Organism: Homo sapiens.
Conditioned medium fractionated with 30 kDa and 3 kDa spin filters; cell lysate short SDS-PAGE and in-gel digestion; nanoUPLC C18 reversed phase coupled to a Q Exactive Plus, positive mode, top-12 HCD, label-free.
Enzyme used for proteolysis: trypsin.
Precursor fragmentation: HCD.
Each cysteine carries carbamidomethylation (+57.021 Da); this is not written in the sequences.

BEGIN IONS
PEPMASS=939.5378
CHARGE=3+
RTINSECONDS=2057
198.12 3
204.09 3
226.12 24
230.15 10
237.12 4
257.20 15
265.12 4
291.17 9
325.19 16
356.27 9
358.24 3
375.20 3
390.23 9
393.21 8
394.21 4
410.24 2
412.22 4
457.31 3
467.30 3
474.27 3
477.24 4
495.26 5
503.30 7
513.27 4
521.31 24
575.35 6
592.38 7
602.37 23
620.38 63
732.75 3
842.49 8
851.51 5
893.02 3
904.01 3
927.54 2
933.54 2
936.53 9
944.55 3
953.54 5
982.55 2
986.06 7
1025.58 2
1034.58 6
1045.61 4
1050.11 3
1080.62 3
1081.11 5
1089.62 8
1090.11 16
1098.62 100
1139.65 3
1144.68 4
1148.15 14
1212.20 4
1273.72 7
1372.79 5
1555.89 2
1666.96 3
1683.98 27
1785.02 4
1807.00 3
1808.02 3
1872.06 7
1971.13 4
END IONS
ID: YTKKVPQVSTPTLVEVSRNLGKVGSK selected as M+1 [high]
Mods: none; Intensity explained: 87%; Bonds covered: 15 of 25; Protein match: Albumin (ALB, P02768); Protein positions: 435-460; Observed mass: 2815.592 Da (M+1 peak); Stretches of unproven order: Y1-T2, P6-Q7, P11-L13, S17-L20, G21-K22, G24-K26
Identified fragments: 1098.62 [y21 2+], 620.38 [b5], 1683.98 [y16], 226.12 [int PQ], 521.31 [b4], 602.37 [b5-H2O], 1090.11 [y21-NH3 2+], 325.19 [int VPQ], 257.20 [int KK], 1148.15 [y22 2+], 230.15 [int TK], 356.27 [int KKV], 291.17 [y3], 390.23 [y4], 936.53 [y18 2+], 1089.62 [y21-H2O 2+], 393.21 [b3], 842.49 [y16 2+], 503.30 [b4-H2O], 1872.06 [y18], 592.38 [a5], 986.06 [y19 2+], 1273.72 [y12], 575.35 [y6], 1372.79 [y13], 237.12 [a2], 265.12 [b2], 1045.61 [y10], 1785.02 [y17], 1971.13 [y19], 513.27 [int PQVST], 1212.20 [y23 2+], 1144.68 [y11], 412.22 [int PQVS], 944.55 [b8], 375.20 [b3-H2O], 1666.96 [y16-NH3], 893.02 [y17 2+], 358.24 [int TKK], 198.12 [int PQ-CO], 1139.65 [y22-NH3 2+], 457.31 [int TKKV], 933.54 [p-NH3 3+]